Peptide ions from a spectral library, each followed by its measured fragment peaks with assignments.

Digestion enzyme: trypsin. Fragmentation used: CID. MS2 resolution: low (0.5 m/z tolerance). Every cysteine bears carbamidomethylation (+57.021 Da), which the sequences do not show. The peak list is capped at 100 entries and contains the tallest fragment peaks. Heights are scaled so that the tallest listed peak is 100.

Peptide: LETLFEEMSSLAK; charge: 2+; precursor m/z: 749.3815
215.19: 2
218.21: 2
243.18: 7 = b2
308.34: 2
326.24: 10 = b3-H2O
331.32: 2 = y3
344.28: 11 = b3
362.25: 2
411.35: 6
418.35: 15 = y4
421.21: 1
429.32: 4 = a4
439.27: 9 = b4-H2O
445.28: 2
446.18: 1
455.21: 1
457.29: 5 = b4
472.59: 1
473.30: 4
485.31: 2
491.29: 3
501.32: 1
504.47: 2
505.32: 21 = y5
519.36: 1
521.39: 6 = y9²⁺
522.52: 1
541.45: 2
550.37: 1
558.34: 3
559.25: 3
568.33: 3
575.28: 2
576.42: 4 = a5
584.36: 2
585.34: 2
586.37: 13 = b5-H2O
587.45: 2 = b5-H2O+i
590.99: 1
594.18: 1
601.35: 1
602.27: 4
604.34: 8 = b5
605.43: 2 = b5+i
610.19: 2
618.37: 3 = y6-H2O
619.33: 26 = y6-NH3 or y11-H2O²⁺
620.05: 10
660.99: 1
670.33: 2
765.40: 32 = y7
766.42: 3 = y7+i
773.42: 1
785.56: 3
802.33: 1
807.69: 2
815.75: 1
819.50: 2
827.63: 1
844.42: 5 = b7-H2O
862.42: 5 = b7
871.35: 2
876.54: 4 = y8-H2O
880.41: 1
885.24: 4
887.33: 2
891.66: 1
894.42: 62 = y8
895.36: 11 = y8+i
898.92: 1
927.84: 2
928.72: 2
931.68: 2
933.61: 1
935.54: 1
941.87: 2
975.52: 4 = b8-H2O
993.41: 8 = b8
994.44: 2 = b8+i
1013.79: 2
1023.56: 3 = y9-H2O
1041.53: 100 = y9
1042.46: 17 = y9+i
1044.59: 1
1062.63: 5 = b9-H2O
1063.60: 1 = b9-H2O+i
1066.96: 1
1080.44: 9 = b9
1081.52: 2 = b9+i
1091.54: 1
1154.58: 21 = y10
1155.57: 4 = y10+i
1244.66: 2
1255.67: 40 = y11
1256.66: 9 = y11+i
1262.59: 5 = b11-H2O
1315.71: 2
1333.81: 3
1351.59: 5 = b12
1352.65: 2 = b12+i
Estimated confidence: secure

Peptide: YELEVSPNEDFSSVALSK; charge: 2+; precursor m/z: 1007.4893
293.19: 3 = b2
342.28: 2
347.37: 2
362.27: 2
392.33: 2
406.24: 4 = b3
418.44: 5 = y4
419.33: 1 = y4+i
453.45: 1
460.40: 1
461.33: 2
471.33: 2
490.35: 2
503.29: 2
507.29: 2
517.31: 4
521.30: 1
522.35: 1
535.25: 9 = b4
536.20: 2 = b4+i
589.44: 4
590.30: 2
604.38: 7 = y6
605.29: 2 = y6+i
606.39: 4 = a5
607.36: 1
616.38: 3 = b5-H2O
617.35: 2
622.35: 2
634.34: 11 = b5
635.46: 3 = b5+i
647.71: 5
676.51: 3
690.79: 4 = y13²⁺
691.44: 5 = y7
692.45: 2 = y7+i
693.46: 2
703.46: 3 = b6-H2O
704.43: 2 = b6-H2O+i
716.40: 2
719.50: 1
720.79: 2
721.49: 7 = b6
722.37: 3 = b6+i
731.84: 1
740.71: 2
793.62: 2
794.51: 3
805.10: 2
818.40: 2
838.57: 5 = y8
839.61: 2 = y8+i
852.78: 5
853.60: 1
861.63: 16 = y16²⁺
862.58: 1
863.56: 2
927.23: 1
1044.70: 1
1061.73: 1
1082.48: 4 = y10
1083.68: 1 = y10+i
1132.62: 7
1133.67: 11
1134.61: 4
1176.69: 2
1196.65: 4 = y11
1197.71: 2 = y11+i
1275.70: 2
1276.84: 2
1293.69: 79 = y12
1294.70: 48 = y12+i
1295.73: 12
1296.95: 2
1323.64: 2 = b11
1362.65: 3 = y13-H2O
1363.82: 2 = y13-H2O+i
1380.71: 100 = y13
1381.75: 61 = y13+i
1382.72: 12
1383.72: 5
1461.94: 1
1479.81: 18 = y14
1480.79: 13 = y14+i
1481.77: 3
1497.77: 1
1579.86: 2
1596.74: 2 = b14
1597.86: 3
1598.73: 2
1608.81: 6 = y15
1609.92: 4 = y15+i
1650.96: 1
1667.93: 2
1668.92: 1
1780.91: 3 = b16
1782.01: 4 = b16+i
1783.07: 1
1850.04: 1
1869.13: 2
Estimated confidence: secure

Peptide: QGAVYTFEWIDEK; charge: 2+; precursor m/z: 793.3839
239.13: 2 = b3-H2O
240.19: 4 = b3-NH3
257.30: 6 = b3
258.20: 9 = y2-H2O
276.20: 12 = y2
310.29: 4
311.26: 15
328.39: 2
338.26: 8 = b4-H2O
339.27: 15 = b4-NH3
356.15: 8 = b4
373.23: 2
391.23: 23 = y3
392.25: 3 = y3+i
473.13: 4
474.24: 5
491.20: 3 = a5
501.27: 6 = b5-H2O
502.23: 11 = b5-NH3
503.27: 3 = b5-NH3+i
504.27: 14 = y4
505.26: 2 = y4+i
519.21: 4 = b5
541.24: 2
544.21: 3
557.13: 2
559.23: 2
584.40: 8
585.27: 17
586.26: 6
602.29: 7 = b6-H2O
603.38: 13 = b6-NH3
604.29: 2 = b6-NH3+i
606.72: 6
607.43: 4
615.80: 4 = y9²⁺
616.43: 4
620.49: 2
654.47: 2
655.40: 2
656.47: 9 = y10-H2O²⁺
703.52: 2
704.44: 3
705.38: 3
801.52: 5
819.41: 37 = y6
820.40: 11 = y6+i
861.44: 4
877.41: 2
878.39: 12 = b8-H2O
879.40: 11
880.46: 3
896.35: 4 = b8
930.58: 6
931.62: 4
948.48: 2 = y7-H2O
955.58: 2
966.47: 51 = y7
967.50: 22 = y7+i
976.53: 2
1020.59: 2
1036.45: 2
1037.55: 2
1048.60: 1
1049.58: 3 = y8-H2O
1050.53: 2
1064.44: 8 = b9-H2O
1065.48: 10 = b9-NH3
1066.62: 5 = b9-NH3+i
1067.54: 96 = y8
1068.54: 39 = y8+i
1082.53: 3 = b9
1093.48: 3
1094.53: 2
1159.68: 2
1160.62: 2
1177.60: 11 = b10-H2O
1178.56: 10
1179.40: 2
1195.64: 7 = b10
1196.53: 3 = b10+i
1212.57: 7 = y9-H2O
1213.60: 5
1230.60: 100 = y9
1231.58: 53 = y9+i
1274.88: 3
1275.61: 2
1292.61: 38 = b11-H2O
1293.63: 19
1310.59: 8 = b11
1311.62: 5
1329.62: 24 = y10
1330.64: 15 = y10+i
1400.69: 9 = y11
1401.68: 6 = y11+i
1421.65: 9 = b12-H2O
1422.56: 7
1439.72: 4
1440.62: 3
1457.77: 2
Estimated confidence: secure